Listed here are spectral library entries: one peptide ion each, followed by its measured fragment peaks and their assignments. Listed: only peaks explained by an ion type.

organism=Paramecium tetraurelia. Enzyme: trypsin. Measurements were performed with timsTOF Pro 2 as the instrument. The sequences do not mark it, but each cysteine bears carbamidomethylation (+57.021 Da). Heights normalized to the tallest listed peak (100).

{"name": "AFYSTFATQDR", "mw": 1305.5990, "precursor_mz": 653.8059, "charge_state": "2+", "peakList": [[136.0758, 100, "immonium Y"], [175.1183, 11, "y1"], [191.1176, 12, "a2"], [219.1125, 12, "b2"], [590.2905, 14, "y5"], [737.3602, 51, "y6"], [838.4113, 23, "y7"], [925.4471, 49, "y8"], [1088.5007, 27, "y9"]]}
Confidence: very high

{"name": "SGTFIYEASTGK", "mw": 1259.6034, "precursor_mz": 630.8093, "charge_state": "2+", "peakList": [[120.0805, 27, "immonium F"], [136.0754, 13, "immonium Y"], [228.0965, 13, "b3-H2O"], [246.1074, 25, "b3"], [249.1225, 7, "internal TF"], [305.1824, 9, "y3"], [375.1641, 13, "b4-H2O"], [463.2511, 19, "y5"], [592.2872, 16, "y6"], [755.3529, 100, "y7"], [868.4360, 58, "y8"], [1015.5141, 15, "y9"]]}
Confidence: very high

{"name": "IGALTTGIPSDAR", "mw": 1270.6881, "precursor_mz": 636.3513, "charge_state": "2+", "peakList": [[143.1176, 9, "a2"], [171.1119, 17, "b2"], [242.1481, 55, "b3"], [246.1551, 51, "y2"], [438.2733, 9, "b5-H2O"], [545.2678, 80, "y5"], [715.3706, 60, "y7"], [816.4155, 64, "y8"], [917.4612, 100, "y9"]]}
Confidence: very high

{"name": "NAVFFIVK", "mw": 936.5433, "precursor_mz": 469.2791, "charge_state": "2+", "peakList": [[72.0812, 63, "immonium V"], [87.0558, 15, "a1"], [120.0807, 24, "immonium F"], [129.1024, 50, "y1-H2O"], [147.1116, 22, "y1"], [158.0924, 100, "a2"], [186.0860, 50, "b2"], [246.1794, 25, "y2"], [394.2129, 32, "internal VFF"], [408.2230, 24, "internal FFI"], [506.3321, 28, "y4"], [653.3970, 80, "y5"], [752.4623, 31, "y6"]]}
Confidence: very high